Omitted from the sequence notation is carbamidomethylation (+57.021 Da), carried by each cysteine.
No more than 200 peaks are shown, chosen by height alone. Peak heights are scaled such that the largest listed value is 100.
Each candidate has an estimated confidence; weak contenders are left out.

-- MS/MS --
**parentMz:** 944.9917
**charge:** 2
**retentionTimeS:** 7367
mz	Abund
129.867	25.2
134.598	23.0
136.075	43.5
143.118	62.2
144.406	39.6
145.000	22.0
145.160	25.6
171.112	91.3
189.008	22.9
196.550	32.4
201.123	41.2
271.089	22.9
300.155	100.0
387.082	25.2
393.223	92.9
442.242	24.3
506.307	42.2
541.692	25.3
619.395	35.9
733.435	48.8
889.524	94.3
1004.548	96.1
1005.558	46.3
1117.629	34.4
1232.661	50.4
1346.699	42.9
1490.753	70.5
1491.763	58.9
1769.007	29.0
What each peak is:
- 393.223: y3
- 506.307: y4
- 619.395: y5
- 733.435: y6
- 889.524: y8
- 1004.548: y9
- 1117.629: y10
- 1232.661: y11
- 1346.699: y12
- 1490.753: y14
- 171.112: b2
- 300.155: b3
- 143.118: a2
- 1005.558: y9 isotope
- 1491.763: y14 isotope
Call: AVEVGSNDIDGVNIIAFR (prob. 99%)
Precursor error: -0.1 ppm; Bonds covered: 12 of 17; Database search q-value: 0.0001; Taxon: Sparus aurata; Measured neutral mass: 1887.969 Da; Residues the ladder does not order: A1-V2, G5-S6, G11-V12, A16-R18

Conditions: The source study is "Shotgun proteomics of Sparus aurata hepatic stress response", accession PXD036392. Sample source (organism): Sparus aurata. Experimental condition: material: liver; trial: overcrowding; time: 54 days. Cleavage enzyme: trypsin. The mass spectrometer used for acquisition was Q Exactive.